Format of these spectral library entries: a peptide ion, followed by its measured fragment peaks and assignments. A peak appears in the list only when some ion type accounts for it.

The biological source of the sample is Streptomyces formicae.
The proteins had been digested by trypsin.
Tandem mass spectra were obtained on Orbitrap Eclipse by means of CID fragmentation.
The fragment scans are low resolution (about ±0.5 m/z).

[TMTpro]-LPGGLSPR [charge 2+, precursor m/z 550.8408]
683.41:1.00 y_7 | 418.35:0.71 b_1 | 541.88:0.66 parent-H2O^2 |
829.50:0.26 b_6 | 515.62:0.22 b_2 | 390.36:0.14 a_1 |
742.42:0.12 b_5 | 255.18:0.10 y_2-NH3
Confidence in the match: near certain, 98%

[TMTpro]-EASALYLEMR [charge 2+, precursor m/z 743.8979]
1181.65:1.00 b_8 | 734.94:0.69 parent-H2O^2 | 306.18:0.59 y_2 |
1053.51:0.55 y_9 | 939.57:0.55 b_6 | 776.50:0.40 b_5 |
434.25:0.34 b_1 | 895.42:0.21 y_7 | 735.66:0.20 parent-NH3^2 |
982.50:0.20 y_8 | 1052.53:0.20 b_7
Confidence in the match: near certain, 99%

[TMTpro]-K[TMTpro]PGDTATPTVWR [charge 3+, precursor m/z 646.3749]
503.79:1.00 b_4^2 | 891.51:0.99 b_3 | 931.52:0.63 y_8 |
369.25:0.62 b_1^2 | 1200.58:0.53 y_11 | 1201.61:0.30 y_11+i |
932.48:0.22 y_8+i | 882.46:0.13 b_11^2 | 658.40:0.11 y_5 |
788.95:0.10 b_10^2 | 739.41:0.10 b_9^2 | 737.56:0.09 b_1
Confidence in the match: near certain, 99%

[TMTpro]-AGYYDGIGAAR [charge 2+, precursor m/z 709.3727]
544.32:1.00 y_6 | 874.46:0.92 b_5 | 1042.49:0.25 y_10 |
700.36:0.12 parent-H2O^2 | 545.28:0.10 y_6+i | 875.46:0.09 b_5+i |
376.18:0.08 b_1 | 931.50:0.08 b_6 | 1243.62:0.08 b_10 |
1044.48:0.07 b_7 | 596.29:0.06 b_3 | 1043.41:0.05 y_10+i |
1172.64:0.05 b_9 | 822.51:0.04 y_8 | 759.40:0.04 b_4 |
527.29:0.03 y_6-NH3 | 374.18:0.02 y_4
Confidence in the match: near certain, 99%